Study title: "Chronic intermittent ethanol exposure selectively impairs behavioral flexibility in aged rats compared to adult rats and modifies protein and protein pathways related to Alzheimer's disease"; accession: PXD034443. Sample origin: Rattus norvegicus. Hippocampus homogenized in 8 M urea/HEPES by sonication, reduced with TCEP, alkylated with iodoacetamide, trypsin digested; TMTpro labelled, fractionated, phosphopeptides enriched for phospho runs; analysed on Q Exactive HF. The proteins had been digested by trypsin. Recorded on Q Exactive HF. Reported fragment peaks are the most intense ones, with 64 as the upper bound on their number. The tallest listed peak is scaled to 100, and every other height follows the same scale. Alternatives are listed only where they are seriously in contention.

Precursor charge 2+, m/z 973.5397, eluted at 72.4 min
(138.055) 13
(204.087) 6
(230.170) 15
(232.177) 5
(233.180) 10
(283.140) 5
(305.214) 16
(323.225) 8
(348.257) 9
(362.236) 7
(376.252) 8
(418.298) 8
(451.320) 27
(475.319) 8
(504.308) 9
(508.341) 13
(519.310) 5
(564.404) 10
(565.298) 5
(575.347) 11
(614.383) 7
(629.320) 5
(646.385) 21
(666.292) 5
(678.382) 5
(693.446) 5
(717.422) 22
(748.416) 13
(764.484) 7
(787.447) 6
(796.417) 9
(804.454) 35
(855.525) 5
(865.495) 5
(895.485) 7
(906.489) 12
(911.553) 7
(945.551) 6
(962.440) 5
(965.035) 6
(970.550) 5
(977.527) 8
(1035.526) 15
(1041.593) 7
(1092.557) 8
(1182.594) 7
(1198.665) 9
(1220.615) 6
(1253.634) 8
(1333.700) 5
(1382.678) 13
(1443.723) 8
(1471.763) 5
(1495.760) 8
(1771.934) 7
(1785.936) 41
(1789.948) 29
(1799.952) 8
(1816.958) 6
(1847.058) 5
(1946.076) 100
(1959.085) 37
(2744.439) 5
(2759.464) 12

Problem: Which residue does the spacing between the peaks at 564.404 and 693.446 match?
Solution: Observed 129.042, residue mass 129.043, matched to glutamate (E).

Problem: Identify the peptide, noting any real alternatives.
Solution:
1. [TMTpro]-GIGTDSAEFAELK[TMTpro]	0.99

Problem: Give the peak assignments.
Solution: 305.214: cleaved tag | 362.236: b1 | 451.320: y1 | 475.319: b2 | 564.404: y2 | 693.446: y3 | 748.416: b5 | 764.484: y4 | 906.489: b7 | 911.553: y5 | 965.035: precursor-17^2+ | 1035.526: b8 | 1182.594: b9 | 1198.665: y8 | 1253.634: b10 | 1382.678: b11 | 1471.763: y11 | 1495.760: b12 | 1946.076: precursor

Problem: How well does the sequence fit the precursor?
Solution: Using the theoretical m/z of 973.5400, one obtains an error of -0.3 ppm.